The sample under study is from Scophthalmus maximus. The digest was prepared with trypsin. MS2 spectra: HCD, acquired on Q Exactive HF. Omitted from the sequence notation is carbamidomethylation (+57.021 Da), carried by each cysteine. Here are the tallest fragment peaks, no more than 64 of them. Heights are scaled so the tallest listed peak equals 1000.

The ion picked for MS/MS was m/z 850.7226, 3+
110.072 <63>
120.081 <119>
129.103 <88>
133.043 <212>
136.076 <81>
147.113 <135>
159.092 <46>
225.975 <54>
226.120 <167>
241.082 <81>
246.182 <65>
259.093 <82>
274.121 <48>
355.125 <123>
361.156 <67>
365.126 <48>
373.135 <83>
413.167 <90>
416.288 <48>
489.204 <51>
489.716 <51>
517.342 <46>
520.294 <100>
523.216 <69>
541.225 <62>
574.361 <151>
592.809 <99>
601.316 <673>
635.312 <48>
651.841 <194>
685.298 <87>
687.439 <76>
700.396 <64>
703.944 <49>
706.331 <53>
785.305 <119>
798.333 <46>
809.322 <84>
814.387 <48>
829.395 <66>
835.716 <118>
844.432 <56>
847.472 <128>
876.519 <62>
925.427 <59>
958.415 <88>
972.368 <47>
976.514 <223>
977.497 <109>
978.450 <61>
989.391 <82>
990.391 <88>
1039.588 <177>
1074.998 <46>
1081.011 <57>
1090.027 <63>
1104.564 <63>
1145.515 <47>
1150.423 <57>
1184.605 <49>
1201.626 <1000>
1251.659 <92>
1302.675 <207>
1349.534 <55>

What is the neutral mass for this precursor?
With 1.00728 as the proton mass, (m/z − 1.00728) × 3 = 2549.146 Da.

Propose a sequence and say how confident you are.
EENPAN(deam)EGFCVTPQECLGTGLVK
How sure: strong

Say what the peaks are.
147.113 (y1), 246.182 (y2), 416.288 (y4), 517.342 (y5), 574.361 (y6), 687.439 (y7), 847.472 (y8), 976.514 (y9), 1104.564 (y10), 1201.626 (y11), 601.316 (y11 2+), 1302.675 (y12), 651.841 (y12 2+), 259.093 (b2), 373.135 (b3), 541.225 (b5), 785.305 (b7), 989.391 (b9), 1349.534 (b12), 129.103 (y1-H2O), 1184.605 (y11-NH3), 592.809 (y11-NH3 2+), 1081.011 (y20-NH3 2+), 241.082 (b2-H2O), 355.125 (b3-H2O), 523.216 (b5-H2O), 972.368 (b9-NH3), 226.120 (int(PQ)), 274.121 (int(CL)), 361.156 (int(CVT)), 365.126 (int(GFC)), 413.167 (int(PAN(deam)E)), 685.298 (int(PQECLG)), 120.081 (Imm-F), 133.043 (Imm-C(cam)), 990.391 (b9 M+1)